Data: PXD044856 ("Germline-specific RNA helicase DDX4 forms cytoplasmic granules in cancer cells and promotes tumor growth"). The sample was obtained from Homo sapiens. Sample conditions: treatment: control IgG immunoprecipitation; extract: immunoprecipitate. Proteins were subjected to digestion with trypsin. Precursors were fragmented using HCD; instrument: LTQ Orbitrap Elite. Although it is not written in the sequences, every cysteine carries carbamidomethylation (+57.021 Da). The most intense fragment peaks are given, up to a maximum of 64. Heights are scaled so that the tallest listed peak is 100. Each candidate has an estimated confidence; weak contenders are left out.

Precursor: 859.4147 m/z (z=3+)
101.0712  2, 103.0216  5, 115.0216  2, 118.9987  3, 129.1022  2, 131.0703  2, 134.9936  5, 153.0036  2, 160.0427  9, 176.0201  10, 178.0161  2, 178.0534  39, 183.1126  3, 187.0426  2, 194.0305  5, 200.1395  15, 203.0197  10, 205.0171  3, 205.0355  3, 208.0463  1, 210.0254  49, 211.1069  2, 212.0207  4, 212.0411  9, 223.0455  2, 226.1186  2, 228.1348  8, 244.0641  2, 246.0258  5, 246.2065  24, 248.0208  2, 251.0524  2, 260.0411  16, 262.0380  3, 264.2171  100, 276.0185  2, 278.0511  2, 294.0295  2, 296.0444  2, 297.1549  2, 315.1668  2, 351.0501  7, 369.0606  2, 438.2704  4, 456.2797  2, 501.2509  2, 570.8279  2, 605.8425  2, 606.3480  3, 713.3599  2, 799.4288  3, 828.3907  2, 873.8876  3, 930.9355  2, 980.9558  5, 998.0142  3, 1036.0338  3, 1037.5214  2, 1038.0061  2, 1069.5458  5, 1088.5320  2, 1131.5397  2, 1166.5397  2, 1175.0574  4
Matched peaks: 828.3907 (y6), 1166.5397 (y9), 873.8876 (y14++), 980.9558 (y16++), 1131.5397 (y19++), 1175.0574 (y20++), 228.1348 (b2), 315.1668 (b3), 129.1022 (y1-H2O), 211.1069 (b2-NH3), 297.1549 (b3-H2O), 200.1395 (a2), 101.0712 (immonium Q)
Matches: {"NLSSTLTLTSTQYNSHKEYTCK": "90%"}
Mods: only the fixed ones
Calculated monoisotopic mass: 2575.2224 Da
Mass error: -0.1 ppm
Share of listed intensity explained: 12%
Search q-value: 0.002
Measured neutral mass: 2575.222 Da